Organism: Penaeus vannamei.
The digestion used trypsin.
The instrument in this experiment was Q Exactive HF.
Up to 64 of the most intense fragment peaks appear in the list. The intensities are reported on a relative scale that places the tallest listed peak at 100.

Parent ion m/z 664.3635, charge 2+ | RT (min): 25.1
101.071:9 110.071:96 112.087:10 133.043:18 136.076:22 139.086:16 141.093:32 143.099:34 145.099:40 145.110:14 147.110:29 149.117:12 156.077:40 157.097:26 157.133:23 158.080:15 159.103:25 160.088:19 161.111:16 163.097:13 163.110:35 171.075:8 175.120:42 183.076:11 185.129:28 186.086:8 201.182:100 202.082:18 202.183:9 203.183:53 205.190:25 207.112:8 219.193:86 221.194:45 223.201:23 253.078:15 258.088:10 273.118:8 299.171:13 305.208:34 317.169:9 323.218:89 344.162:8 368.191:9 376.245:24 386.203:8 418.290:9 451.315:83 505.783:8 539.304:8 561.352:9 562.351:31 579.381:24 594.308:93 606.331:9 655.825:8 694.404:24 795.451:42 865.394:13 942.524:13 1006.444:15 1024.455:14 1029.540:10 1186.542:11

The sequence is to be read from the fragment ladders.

The precursor appears at m/z 664.3635 with charge 2+; its neutral mass is 1326.712 Da.

Reading the y ions from the C-terminus, with water plus a proton (19.018) as the start:
y1 451.315: +432.297 = K(+304.21)
y2 579.381: +128.066 = Q
y3 694.404: +115.023 = D
y4 795.451: +101.047 = T
y5 942.524: +147.073 = F
y6 1029.540: +87.016 = S
Remainder from the last y ion to MH+: 298.18 = a gap of unknown composition

Reading from the N-terminal end, the b series starts at a proton (1.007):
b2 185.129: +184.122 = maybe A + L/I; order not shown
b3 299.171: +114.042 = N
b4 386.203: +87.032 = S

Together the steps give <gap 184.122>NSFTDQK[iTRAQ8plex], with each open stretch written as its mass.

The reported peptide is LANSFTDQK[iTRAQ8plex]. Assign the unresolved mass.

LA accounts for the 184.122 gap (calc. 184.121).
Its calculated mass is 1326.709 Da, and the precursor gives 1326.712.

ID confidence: 99%
Annotated peaks: 101.071 Imm-Q, 157.133 a2, 185.129 b2, 299.171 b3, 368.191 b4-H2O, 386.203 b4, 451.315 y1, 562.351 y2-NH3, 579.381 y2, 694.404 y3, 795.451 y4, 942.524 y5, 1029.540 y6